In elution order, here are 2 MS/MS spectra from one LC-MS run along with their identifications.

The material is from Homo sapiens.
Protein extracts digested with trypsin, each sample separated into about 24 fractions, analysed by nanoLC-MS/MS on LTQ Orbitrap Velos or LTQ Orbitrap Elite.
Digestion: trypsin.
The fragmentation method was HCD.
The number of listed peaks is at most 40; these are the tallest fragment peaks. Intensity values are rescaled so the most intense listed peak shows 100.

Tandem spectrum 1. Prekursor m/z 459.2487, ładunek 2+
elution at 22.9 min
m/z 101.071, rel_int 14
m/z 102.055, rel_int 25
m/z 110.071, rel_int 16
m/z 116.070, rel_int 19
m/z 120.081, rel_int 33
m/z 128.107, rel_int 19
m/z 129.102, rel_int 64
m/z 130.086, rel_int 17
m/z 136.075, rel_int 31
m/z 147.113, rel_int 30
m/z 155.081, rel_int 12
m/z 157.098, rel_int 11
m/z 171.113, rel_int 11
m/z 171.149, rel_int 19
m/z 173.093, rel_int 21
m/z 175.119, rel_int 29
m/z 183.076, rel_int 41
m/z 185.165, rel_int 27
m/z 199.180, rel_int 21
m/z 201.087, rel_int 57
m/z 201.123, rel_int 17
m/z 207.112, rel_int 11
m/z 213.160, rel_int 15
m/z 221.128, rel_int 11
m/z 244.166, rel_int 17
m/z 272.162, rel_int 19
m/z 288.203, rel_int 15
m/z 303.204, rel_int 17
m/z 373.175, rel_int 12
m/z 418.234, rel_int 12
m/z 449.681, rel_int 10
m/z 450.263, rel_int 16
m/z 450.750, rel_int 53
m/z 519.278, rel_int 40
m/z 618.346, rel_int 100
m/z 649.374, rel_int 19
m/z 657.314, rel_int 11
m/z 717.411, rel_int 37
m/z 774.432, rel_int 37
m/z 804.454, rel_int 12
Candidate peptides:
1. (+42.01)-TGVVTDGVK, 99%
Assigned peaks: 147.113 y1 +K, 303.204 y3 +GV, 418.234 y4 +D, 519.278 y5 +T, 618.346 y6 +V, 717.411 y7 +V, 774.432 y8 +G, 201.087 b2 +(+42.01)-TG, 129.102 y1-H2O, 130.086 y1-NH3, 183.076 b2-H2O, 116.070 a1, 173.093 a2, 272.162 a3, 157.098 int(GV), 201.123 int(VT), 373.175 int(VTDG)

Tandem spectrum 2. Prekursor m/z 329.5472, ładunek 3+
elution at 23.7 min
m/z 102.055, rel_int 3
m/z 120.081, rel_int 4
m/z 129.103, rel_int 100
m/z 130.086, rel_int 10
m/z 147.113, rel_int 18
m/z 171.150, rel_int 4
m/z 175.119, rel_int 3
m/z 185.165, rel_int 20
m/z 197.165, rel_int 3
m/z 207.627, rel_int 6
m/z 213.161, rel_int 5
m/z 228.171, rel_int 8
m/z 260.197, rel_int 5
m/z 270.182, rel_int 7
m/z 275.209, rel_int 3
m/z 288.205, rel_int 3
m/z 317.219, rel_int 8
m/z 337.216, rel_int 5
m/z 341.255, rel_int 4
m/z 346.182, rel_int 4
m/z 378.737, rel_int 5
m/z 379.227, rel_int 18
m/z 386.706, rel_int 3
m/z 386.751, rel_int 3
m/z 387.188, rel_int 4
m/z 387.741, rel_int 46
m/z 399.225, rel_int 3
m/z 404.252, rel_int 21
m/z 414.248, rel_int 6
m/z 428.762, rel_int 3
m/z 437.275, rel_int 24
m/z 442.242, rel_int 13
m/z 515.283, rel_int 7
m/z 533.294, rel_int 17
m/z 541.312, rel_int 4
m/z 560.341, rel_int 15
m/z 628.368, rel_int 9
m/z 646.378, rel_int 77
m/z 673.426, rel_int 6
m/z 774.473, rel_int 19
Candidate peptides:
1. LVKLESGLK, 99%
Assigned peaks: 147.113 y1 +K, 260.197 y2 +L, 317.219 y3 +G, 404.252 y4 +S, 533.294 y5 +E, 646.378 y6 +L, 774.473 y7 +K, 387.741 y7(2+), 437.275 y8(2+) +V, 213.161 b2 +LV, 341.255 b3 +K, 129.103 y1-H2O, 130.086 y1-NH3, 515.283 y5-H2O, 628.368 y6-H2O, 378.737 y7-H2O(2+), 379.227 y7-NH3(2+), 428.762 y8-NH3(2+), 185.165 a2, 228.171 int(VK), 387.188 int(LESG), 102.055 immonium E
Probable co-eluting peptide: GRDIVVLGVEKK (4+, m/z 328.95): 275.209 y2, 442.242 b4, 541.312 b5, 560.341 y5, 673.426 y6